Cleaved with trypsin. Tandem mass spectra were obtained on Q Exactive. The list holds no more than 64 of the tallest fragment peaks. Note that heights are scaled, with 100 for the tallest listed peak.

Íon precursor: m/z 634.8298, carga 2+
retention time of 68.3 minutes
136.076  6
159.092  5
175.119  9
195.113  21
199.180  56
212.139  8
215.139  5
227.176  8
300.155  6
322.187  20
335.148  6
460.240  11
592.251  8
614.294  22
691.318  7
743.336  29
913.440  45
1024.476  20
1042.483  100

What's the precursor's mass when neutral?
1267.645 Da, i.e. (m/z − 1.00728) × 2.

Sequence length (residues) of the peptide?
Peptide length = 10 residues.

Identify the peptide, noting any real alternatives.
LIEGLEYEFR, probability 0.99

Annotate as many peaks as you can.
y8 at 1042.483, a2 at 199.180, y7 at 913.440, y5 at 743.336, y4 at 614.294, y8-H2O at 1024.476, y2 at 322.187, y1 at 175.119, b2 at 227.176, Y immonium at 136.076, internal-IEG at 300.155

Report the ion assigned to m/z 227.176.
Peak m/z 227.176 -> b2: the first 2 residues (LI), charge 1+.

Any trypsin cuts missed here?
No, none.